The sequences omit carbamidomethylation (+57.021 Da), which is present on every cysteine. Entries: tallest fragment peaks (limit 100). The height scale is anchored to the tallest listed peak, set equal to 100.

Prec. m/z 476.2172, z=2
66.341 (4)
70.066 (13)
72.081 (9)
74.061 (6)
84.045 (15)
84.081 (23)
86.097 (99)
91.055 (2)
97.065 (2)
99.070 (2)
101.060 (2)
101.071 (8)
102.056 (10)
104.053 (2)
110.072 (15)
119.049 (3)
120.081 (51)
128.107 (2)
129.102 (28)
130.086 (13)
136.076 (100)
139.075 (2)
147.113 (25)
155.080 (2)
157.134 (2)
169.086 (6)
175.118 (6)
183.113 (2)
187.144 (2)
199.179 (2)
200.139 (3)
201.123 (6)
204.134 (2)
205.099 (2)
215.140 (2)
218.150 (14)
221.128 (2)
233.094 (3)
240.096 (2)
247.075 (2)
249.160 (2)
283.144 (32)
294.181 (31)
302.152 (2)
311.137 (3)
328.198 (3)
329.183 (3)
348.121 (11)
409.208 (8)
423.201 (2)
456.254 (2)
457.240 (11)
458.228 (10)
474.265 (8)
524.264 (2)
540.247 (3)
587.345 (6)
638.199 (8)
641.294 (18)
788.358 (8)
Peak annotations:
- y1, 147.11
- y2, 294.18
- y3, 409.21
- y4, 540.25
- y5, 641.29
- y6, 788.36
- b2, 311.14
- y1-H2O, 129.10
- y1-NH3, 130.09
- a2, 283.14
- int. TM-CO, 205.10
- int. TM, 233.09
- int. MD, 247.08
- int. TMD, 348.12
- immonium T, 74.06
- immonium K-NH3, 84.08
- immonium M, 104.05
- immonium F, 120.08
- immonium Y, 136.08
Leading candidate: YFTMDFK
Probability correct: 0.99
Error: -1.0 ppm
Bond coverage: 6 of 6
Neutral mass: 950.420 Da
Residues whose order the peaks leave open: none

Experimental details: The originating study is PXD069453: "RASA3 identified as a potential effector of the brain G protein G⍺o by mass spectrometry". Sampled organism(s): Mus musculus. The sample: material: whole brain lysate immunoprecipitate; treatment: anti-Gαo IP, GDP; dose: 100 µM nucleotide; extract: gel plug in-gel tryptic digest. Enzymatic digestion was performed using trypsin. Measurements were performed with Q Exactive Plus as the instrument.